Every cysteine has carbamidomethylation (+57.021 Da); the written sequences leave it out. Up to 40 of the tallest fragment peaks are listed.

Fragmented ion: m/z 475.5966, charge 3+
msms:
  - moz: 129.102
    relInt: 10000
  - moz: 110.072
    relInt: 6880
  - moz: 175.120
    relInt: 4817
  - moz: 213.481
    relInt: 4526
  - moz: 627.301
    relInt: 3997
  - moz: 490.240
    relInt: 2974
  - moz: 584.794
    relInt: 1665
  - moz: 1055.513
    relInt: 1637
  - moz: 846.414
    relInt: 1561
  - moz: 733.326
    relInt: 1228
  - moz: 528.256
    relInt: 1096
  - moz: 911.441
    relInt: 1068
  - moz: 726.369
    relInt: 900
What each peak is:
mz,ion
175.120,y1 +R
490.240,y3 +WE
627.301,y4 +H
726.369,y5 +V
911.441,y7 +GQ
1055.513,y9 +GS
528.256,y9++
584.794,y10++ +I
129.102,b2++ +KK
110.072,Imm-H
Peptide: KKIGSGQVHWER
Reliability: 0.99
Elemental formula: C63H101N21O17 | Monoisotopic mass: 1423.7684 Da | Mass error: -0.3 ppm | Intensity explained: 83% | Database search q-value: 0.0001 | Residues whose order the peaks leave open: G4-S5, G6-Q7, W10-E11

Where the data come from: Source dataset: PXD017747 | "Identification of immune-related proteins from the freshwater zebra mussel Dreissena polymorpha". Biological source: Dreissena polymorpha. The proteins were cleaved with trypsin. Data acquired on Q Exactive HF.